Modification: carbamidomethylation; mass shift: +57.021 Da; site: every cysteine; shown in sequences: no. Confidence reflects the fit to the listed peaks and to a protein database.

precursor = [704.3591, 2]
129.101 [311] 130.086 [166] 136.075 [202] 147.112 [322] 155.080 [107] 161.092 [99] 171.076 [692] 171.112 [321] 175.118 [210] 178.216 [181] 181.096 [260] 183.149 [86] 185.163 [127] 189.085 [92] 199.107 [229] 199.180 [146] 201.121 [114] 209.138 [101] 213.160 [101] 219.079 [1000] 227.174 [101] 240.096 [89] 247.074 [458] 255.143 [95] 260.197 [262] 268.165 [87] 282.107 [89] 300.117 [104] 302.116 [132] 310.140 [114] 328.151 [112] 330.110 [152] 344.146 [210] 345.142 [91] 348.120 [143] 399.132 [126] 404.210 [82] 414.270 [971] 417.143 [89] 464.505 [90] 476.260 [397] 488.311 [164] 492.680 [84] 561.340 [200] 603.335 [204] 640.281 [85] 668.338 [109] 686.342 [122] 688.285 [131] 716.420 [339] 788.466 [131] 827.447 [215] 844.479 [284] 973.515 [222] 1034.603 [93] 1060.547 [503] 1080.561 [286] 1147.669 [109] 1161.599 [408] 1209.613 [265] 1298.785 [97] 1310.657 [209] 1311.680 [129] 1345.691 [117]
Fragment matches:
y1 147.112
y2 260.197
y4 414.270
y5 561.340
y7 788.466
y9 1080.561
y10 1209.613
y11 1310.657
b2 199.107
b3 328.151
y1-H2O 129.101
y1-NH3 130.086
b2-H2O 181.096
b3-H2O 310.140
a2 171.112
internal PGL 268.165
Y immonium 136.075
Candidate: PTEYENLFPGLK (prob. 0.99)
PTMs: none | Intensity explained: 33% | Backbone bonds with an ion: 8 of 11 | Source protein: Coatomer subunit beta' (COPB2, P35606) | Cleavage: one end was not made by the enzyme | Order not shown by the fragments: Y4-E5, N6-L7, P9-G10

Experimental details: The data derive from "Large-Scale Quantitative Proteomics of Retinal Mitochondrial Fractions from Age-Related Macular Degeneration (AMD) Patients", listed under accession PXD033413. The sample was obtained from Homo sapiens. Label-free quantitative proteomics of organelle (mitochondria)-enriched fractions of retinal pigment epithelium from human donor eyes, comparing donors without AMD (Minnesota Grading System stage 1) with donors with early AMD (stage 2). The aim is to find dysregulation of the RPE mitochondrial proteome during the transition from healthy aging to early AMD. Sample conditions: material: retinal pigment epithelium, organelle-enriched fraction; clinical group: no AMD (Minnesota Grading System stage 1). Enzyme: trypsin. The data come from Orbitrap Fusion Lumos.